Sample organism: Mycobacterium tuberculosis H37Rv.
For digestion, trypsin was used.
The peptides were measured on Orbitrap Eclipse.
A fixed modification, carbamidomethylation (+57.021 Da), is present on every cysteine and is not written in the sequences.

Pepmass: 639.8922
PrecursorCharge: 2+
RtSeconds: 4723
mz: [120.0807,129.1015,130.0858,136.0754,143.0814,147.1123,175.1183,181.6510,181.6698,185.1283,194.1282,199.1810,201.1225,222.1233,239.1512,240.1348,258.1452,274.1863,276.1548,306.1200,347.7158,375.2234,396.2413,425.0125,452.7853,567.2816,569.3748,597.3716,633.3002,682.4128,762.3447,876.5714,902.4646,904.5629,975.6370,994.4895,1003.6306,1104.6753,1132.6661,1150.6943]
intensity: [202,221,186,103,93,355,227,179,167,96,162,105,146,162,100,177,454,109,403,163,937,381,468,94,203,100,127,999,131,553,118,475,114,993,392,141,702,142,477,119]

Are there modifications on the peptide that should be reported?
No, none.

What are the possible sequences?
VRDLLPPIVEK
Conf.: 99%
Runners-up: n/a

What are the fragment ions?
ion	m/z
y1-H2O	129.1015
y1-NH3	130.0858
y1	147.1123
b2-NH3	239.1512
y2-H2O	258.1452
y2	276.1548
b6^2	347.7158
y3	375.2234
b7^2	396.2413
b8^2	452.7853
a5	569.3748
b5	597.3716
y6	682.4128
a8	876.5714
b8	904.5629
a9	975.6370
b9	1003.6306
a10	1104.6753
b10	1132.6661

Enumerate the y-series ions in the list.
y1, y2, y3 and y6.